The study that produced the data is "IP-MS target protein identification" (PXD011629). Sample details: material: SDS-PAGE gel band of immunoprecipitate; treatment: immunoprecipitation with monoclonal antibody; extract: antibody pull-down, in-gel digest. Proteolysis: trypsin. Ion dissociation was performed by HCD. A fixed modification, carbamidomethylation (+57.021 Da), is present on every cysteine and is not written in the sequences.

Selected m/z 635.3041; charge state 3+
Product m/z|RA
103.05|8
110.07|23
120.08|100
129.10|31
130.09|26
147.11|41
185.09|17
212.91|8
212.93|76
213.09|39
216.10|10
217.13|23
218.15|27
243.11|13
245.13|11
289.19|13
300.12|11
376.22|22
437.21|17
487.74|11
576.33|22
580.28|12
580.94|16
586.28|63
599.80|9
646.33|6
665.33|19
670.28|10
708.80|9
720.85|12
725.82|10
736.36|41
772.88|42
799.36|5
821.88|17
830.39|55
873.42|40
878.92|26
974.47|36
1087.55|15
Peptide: FPDSQNQLTHCSLSAAK (99%)
Mods: only the fixed ones; Error: +0.6 ppm; Backbone bonds with an ion: 13 of 16; From protein: A-kinase anchor protein 11 (AKAP11, Q9UKA4); Precursor neutral mass: 1902.890 Da
Peak identities: 120.08 (F immonium), 586.28 (y16^3), 830.39 (y15^2), 772.88 (y14^2), 147.11 (y1), 736.36 (y7), 873.42 (y8), 213.09 (PD internal), 974.47 (y9), 129.10 (y1-H2O), 218.15 (y2), 130.09 (y1-NH3), 878.92 (y16^2), 217.13 (a2), 110.07 (H immonium), 376.22 (y4), 576.33 (y6), 665.33 (y12^2), 821.88 (y15-NH3^2), 185.09 (PD-CO internal), 437.21 (y8^2), 1087.55 (y10), 289.19 (y3), 243.11 (QN internal), 720.85 (y13-NH3^2), 487.74 (y9^2), 300.12 (PDS internal), 245.13 (b2), 670.28 (PDSQNQ internal), 216.10 (SQ internal), 599.80 (y11-NH3^2), 799.36 (b14-H2O^2)